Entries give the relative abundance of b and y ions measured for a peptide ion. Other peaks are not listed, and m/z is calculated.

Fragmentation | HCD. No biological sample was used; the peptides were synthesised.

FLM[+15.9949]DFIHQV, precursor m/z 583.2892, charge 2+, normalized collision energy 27
118.0863 , 15 [y(1)]
246.1448 , 75 [y(2)]
261.1598 , 348 [b(2)]
383.2037 , 277 [y(3)]
408.1952 , 139 [b(3)]
453.2129 , 153 [y(7)++]
496.2878 , 104 [y(4)]
509.7549 , 234 [y(8)++]
523.2221 , 61 [b(4)]
524.7497 , 95 [b(8)++]
643.3562 , 72 [y(5)]
670.2905 , 59 [b(5)]
758.3832 , 397 [y(6)]
783.3746 , 36 [b(6)]
905.4186 , 999 [y(7)]
920.4335 , 69 [b(7)]
1018.5026 , 100 [y(8)]

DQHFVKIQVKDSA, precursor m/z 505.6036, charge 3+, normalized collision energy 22
177.0870 , 93 [y(2)]
244.0928 , 306 [b(2)]
324.1716 , 17 [y(6)++]
378.1954 , 46 [b(6)++]
380.7136 , 161 [y(7)++]
381.1517 , 218 [b(3)]
420.2089 , 42 [y(4)]
434.7374 , 160 [b(7)++]
444.7611 , 109 [y(8)++]
498.7667 , 48 [b(8)++]
519.2773 , 119 [y(5)]
528.2201 , 101 [b(4)]
567.8295 , 585 [y(10)++]
612.3484 , 57 [b(10)++]
636.3589 , 999 [y(11)++]
647.3359 , 104 [y(6)]
669.8619 , 58 [b(11)++]
713.3779 , 47 [b(12)++]
755.3835 , 49 [b(6)]
760.4199 , 53 [y(7)]

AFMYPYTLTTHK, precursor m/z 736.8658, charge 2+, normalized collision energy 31
147.1128 , 31 [y(1)]
219.1128 , 591 [b(2)]
284.1717 , 64 [y(2)]
350.1533 , 316 [b(3)]
385.2194 , 67 [y(3)]
432.2347 , 7 [y(7)++]
480.7611 , 226 [y(8)++]
486.2671 , 84 [y(4)]
513.2166 , 6 [b(4)]
562.2928 , 120 [y(9)++]
599.3511 , 41 [y(5)]
627.8130 , 6 [y(10)++]
700.3988 , 114 [y(6)]
701.3472 , 5 [y(11)++]
863.4622 , 97 [y(7)]
960.5149 , 999 [y(8)]
1123.5782 , 201 [y(9)]
1254.6188 , 104 [y(10)]

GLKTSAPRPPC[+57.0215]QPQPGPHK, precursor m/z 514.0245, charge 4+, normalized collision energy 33
147.1128 , 188 [y(1)]
171.1128 , 24 [b(2)]
191.1159 , 126 [y(3)++]
268.1530 , 46 [y(5)++]
284.1717 , 27 [y(2)]
380.7086 , 73 [y(7)++]
381.2245 , 79 [y(3)]
400.2554 , 60 [b(4)]
406.2429 , 92 [b(8)++]
438.2459 , 72 [y(4)]
454.7693 , 79 [b(9)++]
503.2956 , 40 [b(10)++]
535.2987 , 999 [y(5)]
558.3246 , 112 [b(6)]
583.3110 , 330 [b(11)++]
647.3403 , 534 [b(12)++]
695.8666 , 36 [b(13)++]
748.3830 , 44 [y(13)++]
760.4100 , 118 [y(7)]
783.9016 , 26 [y(14)++]
827.4175 , 32 [y(15)++]
877.9414 , 32 [y(16)++]

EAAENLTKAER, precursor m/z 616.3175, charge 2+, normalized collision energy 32
175.1190 , 328 [y(1)]
201.0870 , 636 [b(2)]
272.1241 , 194 [b(3)]
304.1616 , 134 [y(2)]
359.2163 , 46 [y(6)++]
375.1987 , 441 [y(3)]
401.1667 , 77 [b(4)]
416.2378 , 292 [y(7)++]
480.7591 , 257 [y(8)++]
503.2936 , 363 [y(4)]
515.2096 , 51 [b(5)]
516.2776 , 766 [y(9)++]
529.2617 , 52 [b(10)++]
551.7962 , 378 [y(10)++]
604.3413 , 999 [y(5)]
628.2937 , 52 [b(6)]
717.4254 , 433 [y(6)]
729.3414 , 21 [b(7)]
831.4683 , 778 [y(7)]
857.4363 , 17 [b(8)]
928.4734 , 43 [b(9)]
960.5109 , 391 [y(8)]
1031.5480 , 365 [y(9)]
1057.5160 , 70 [b(10)]

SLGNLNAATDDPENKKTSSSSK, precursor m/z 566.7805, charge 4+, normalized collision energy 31
147.1128 , 60 [y(1)]
201.1234 , 477 [b(2)]
234.1448 , 37 [y(2)]
258.1448 , 86 [b(3)]
321.1768 , 23 [y(3)]
362.6954 , 11 [y(7)++]
372.1878 , 74 [b(4)]
398.2104 , 89 [y(11)+++]
436.5528 , 46 [y(12)+++]
474.8951 , 15 [y(13)+++]
483.7644 , 39 [y(9)++]
485.2718 , 76 [b(5)]
495.2409 , 55 [y(5)]
508.5776 , 131 [y(14)+++]
532.2567 , 65 [y(15)+++]
555.9357 , 29 [y(16)+++]
593.9500 , 51 [y(17)+++]
596.2886 , 109 [y(6)]
596.8120 , 999 [y(11)++]
599.3148 , 115 [b(6)]
631.6447 , 80 [y(18)+++]
654.3255 , 384 [y(12)++]
669.6590 , 18 [y(19)+++]
670.3519 , 144 [b(7)]
677.6590 , 132 [b(20)+++]
688.6662 , 175 [y(20)+++]
711.8390 , 431 [y(13)++]
724.3835 , 78 [y(7)]
726.3608 , 22 [y(21)+++]
741.3890 , 32 [b(8)]
762.3629 , 953 [y(14)++]
770.8655 , 42 [b(15)++]
797.8814 , 623 [y(15)++]
833.4000 , 393 [y(16)++]
834.9130 , 48 [b(16)++]
890.4214 , 403 [y(17)++]
946.9634 , 79 [y(18)++]
966.5214 , 29 [y(9)]
1192.6168 , 53 [y(11)]

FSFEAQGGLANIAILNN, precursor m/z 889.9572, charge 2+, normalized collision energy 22
133.0608 , 75 [y(1)]
247.1037 , 917 [y(2)]
360.1878 , 999 [y(3)]
473.2718 , 289 [y(4)]
511.2187 , 105 [b(4)]
544.3090 , 316 [y(5)]
582.2559 , 92 [b(5)]
657.3930 , 103 [y(6)]
767.3359 , 57 [b(7)]
771.4359 , 149 [y(7)]
842.4730 , 132 [y(8)]
937.4414 , 194 [b(9)]
1008.4785 , 208 [b(10)]
1012.5786 , 59 [y(10)]
1069.6000 , 131 [y(11)]
1122.5215 , 136 [b(11)]
1197.6586 , 103 [y(12)]
1235.6055 , 417 [b(12)]
1268.6957 , 70 [y(13)]
1306.6426 , 480 [b(13)]
1419.7267 , 470 [b(14)]
1532.8108 , 223 [b(15)]

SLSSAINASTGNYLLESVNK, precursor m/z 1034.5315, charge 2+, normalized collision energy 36
147.1128 , 243 [y(1)]
201.1234 , 983 [b(2)]
261.1557 , 999 [y(2)]
288.1554 , 334 [b(3)]
360.2242 , 190 [y(3)]
375.1874 , 59 [b(4)]
446.2245 , 341 [b(5)]
447.2562 , 968 [y(4)]
559.3086 , 125 [b(6)]
576.2988 , 619 [y(5)]
689.3828 , 692 [y(6)]
744.3887 , 116 [b(8)]
802.4669 , 297 [y(7)]
934.4734 , 45 [y(18)++]
965.5302 , 156 [y(8)]
1079.5731 , 60 [y(9)]
1136.5946 , 212 [y(10)]
1237.6423 , 185 [y(11)]
1324.6743 , 253 [y(12)]
1492.7642 , 44 [b(15)]
1509.7544 , 166 [y(14)]